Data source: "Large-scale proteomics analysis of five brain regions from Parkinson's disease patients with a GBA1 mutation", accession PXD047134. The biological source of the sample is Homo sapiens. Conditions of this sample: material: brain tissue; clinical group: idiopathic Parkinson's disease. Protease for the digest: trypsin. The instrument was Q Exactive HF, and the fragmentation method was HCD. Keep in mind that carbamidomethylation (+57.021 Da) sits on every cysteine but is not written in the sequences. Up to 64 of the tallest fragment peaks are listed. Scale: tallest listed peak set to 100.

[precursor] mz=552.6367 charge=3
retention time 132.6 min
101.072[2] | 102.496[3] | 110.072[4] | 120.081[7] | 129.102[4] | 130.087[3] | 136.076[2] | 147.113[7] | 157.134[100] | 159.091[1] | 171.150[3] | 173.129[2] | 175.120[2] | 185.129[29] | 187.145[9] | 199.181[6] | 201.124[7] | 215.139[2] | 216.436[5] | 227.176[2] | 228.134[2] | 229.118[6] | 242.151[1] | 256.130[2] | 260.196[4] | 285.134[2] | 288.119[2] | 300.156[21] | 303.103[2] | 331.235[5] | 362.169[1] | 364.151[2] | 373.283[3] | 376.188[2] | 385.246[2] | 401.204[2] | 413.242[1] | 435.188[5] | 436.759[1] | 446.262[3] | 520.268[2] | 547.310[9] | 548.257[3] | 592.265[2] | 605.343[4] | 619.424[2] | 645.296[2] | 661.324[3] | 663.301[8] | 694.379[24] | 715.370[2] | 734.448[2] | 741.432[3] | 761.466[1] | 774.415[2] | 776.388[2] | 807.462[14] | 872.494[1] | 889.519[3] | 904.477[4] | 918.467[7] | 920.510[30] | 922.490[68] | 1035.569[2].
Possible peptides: {"LLNIFHPTDPVAYR": 0.55}
Observed mass: 1654.888 Da
Peak identities: immonium F at 120.081 | y8 at 918.467 | a2 at 199.181 | y5 at 605.343 | immonium H at 110.072 | immonium Y at 136.076 | b2 at 227.176 | y12^2 at 715.370 | y1 at 175.120
Looks chimeric with: AIGEDFVLLK (2+), giving y1 at 147.113 | b2 at 185.129 | b3 at 242.151 | y2 at 260.196 | y3 at 373.283 | y5 at 619.424 | y6 at 734.448 | y8 at 920.510